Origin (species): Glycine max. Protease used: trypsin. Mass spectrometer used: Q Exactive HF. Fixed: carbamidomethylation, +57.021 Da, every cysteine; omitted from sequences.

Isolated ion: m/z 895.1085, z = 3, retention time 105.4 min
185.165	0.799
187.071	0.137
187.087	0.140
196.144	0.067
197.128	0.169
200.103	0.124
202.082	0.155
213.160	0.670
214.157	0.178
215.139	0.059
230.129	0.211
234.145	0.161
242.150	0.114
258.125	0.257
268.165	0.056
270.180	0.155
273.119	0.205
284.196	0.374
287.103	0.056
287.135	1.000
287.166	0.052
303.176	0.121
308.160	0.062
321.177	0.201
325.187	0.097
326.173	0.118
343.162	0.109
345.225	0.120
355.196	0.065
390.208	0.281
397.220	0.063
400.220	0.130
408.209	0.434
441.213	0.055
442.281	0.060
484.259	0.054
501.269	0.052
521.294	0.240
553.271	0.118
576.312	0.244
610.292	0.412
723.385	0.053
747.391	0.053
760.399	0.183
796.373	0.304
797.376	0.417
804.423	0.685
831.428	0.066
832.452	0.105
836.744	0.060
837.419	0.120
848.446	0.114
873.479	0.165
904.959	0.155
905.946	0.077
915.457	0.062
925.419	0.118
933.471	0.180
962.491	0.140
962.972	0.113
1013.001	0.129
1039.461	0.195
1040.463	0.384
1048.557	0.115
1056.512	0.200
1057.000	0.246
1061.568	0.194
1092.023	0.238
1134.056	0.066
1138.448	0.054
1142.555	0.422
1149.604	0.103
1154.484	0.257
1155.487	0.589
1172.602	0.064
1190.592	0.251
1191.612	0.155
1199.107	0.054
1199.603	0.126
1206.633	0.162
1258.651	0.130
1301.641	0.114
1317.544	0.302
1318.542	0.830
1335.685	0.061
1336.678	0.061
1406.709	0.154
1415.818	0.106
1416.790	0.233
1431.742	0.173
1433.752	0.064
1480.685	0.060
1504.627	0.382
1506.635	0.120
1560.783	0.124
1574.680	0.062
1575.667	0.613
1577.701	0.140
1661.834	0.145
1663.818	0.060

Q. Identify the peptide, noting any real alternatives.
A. SAQITASTDFTELQEKEPWLSSSK
Confidence in the match: high

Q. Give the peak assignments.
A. {"287.135": "b3", "804.423": "y7", "408.209": "y4", "1142.555": "y20(2+)", "1190.592": "y10", "521.294": "y5", "1092.023": "y19(2+)", "321.177": "y3", "1056.512": "y18(2+)", "1061.568": "y9", "760.399": "b8", "933.471": "y8", "1431.742": "y12", "234.145": "y2", "904.959": "y15(2+)", "1661.834": "y14", "400.220": "b4", "1013.001": "y17(2+)", "1199.603": "y21(2+) 13C", "1560.783": "y13", "1301.641": "y11-NH3", "831.428": "y14(2+)", "1134.056": "y20-NH3(2+)", "355.196": "int KEP", "1172.602": "y10-H2O", "915.457": "y8-H2O", "484.259": "int PWLS", "1199.107": "y21(2+)", "501.269": "b5"}
Probable co-eluting peptide: VIAWYDNEWGYSQR (2+, m/z 893.91): b2 213.160, b3 284.196, y2 303.176, y3 390.208, y4 553.271, y5 610.292, y6 796.373, y7 925.419, y8 1039.461, y9 1154.484, y10 1317.544